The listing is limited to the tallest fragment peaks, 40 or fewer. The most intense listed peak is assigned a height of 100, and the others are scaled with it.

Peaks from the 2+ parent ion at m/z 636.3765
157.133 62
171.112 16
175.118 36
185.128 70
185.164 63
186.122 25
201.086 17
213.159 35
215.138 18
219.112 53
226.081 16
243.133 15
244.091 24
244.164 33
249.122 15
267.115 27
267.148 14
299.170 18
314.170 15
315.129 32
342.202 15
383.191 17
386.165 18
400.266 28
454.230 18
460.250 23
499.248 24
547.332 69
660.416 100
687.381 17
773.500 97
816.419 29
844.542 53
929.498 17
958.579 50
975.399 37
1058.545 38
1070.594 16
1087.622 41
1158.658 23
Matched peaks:
ion	m/z
y_2 +PK	244.164
y_3 +R	400.266
y_4 +F	547.332
y_5 +L	660.416
y_6 +L	773.500
y_7 +A	844.542
y_8 +N	958.579
y_9 +E	1087.622
y_10 +A	1158.658
b_2 +LA	185.128
b_3 +E	314.170
b_5 +NA	499.248
y_9-NH3	1070.594
a_2	157.133
int. AE	201.086
int. EN-H2O	226.081
int. EN	244.091
int. NAL	299.170
int. AEN	315.129
int. AENA	386.165
Best candidate: LAENALLFRPK
Conf.: almost certain
Modifications: none
Calculated monoisotopic mass: 1270.7398 Da
Neutral mass: 1270.738 Da
Order not shown by the fragments: P10-K11

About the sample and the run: Peptides were produced with trypsin as the protease. MS instrument: Q Exactive.